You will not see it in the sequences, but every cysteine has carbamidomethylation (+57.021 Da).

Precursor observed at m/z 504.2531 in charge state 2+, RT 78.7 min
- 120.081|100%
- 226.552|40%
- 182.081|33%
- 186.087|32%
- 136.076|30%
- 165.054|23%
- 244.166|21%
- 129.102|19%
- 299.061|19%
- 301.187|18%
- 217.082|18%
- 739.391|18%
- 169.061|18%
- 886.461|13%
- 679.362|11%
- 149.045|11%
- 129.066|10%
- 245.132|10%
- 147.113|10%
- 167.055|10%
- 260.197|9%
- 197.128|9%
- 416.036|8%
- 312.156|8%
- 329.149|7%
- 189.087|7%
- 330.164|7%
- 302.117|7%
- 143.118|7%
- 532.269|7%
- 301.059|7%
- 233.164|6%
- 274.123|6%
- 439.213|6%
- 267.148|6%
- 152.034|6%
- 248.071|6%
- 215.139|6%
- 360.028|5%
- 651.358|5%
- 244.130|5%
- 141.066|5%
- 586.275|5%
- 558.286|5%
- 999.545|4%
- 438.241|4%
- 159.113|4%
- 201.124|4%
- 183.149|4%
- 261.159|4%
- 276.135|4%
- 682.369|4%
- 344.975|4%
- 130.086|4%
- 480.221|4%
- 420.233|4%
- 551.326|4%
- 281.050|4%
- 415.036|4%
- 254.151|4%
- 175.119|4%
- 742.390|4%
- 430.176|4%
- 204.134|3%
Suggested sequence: none found
Measured neutral mass: 1006.492 Da

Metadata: The origin of the sample is Fervidobacterium pennivorans DSM 9078. Conditions of this sample: strain: DSM 9078; genome: CP003260. Digestion: trypsin. Acquisition instrument: Orbitrap Exploris 480.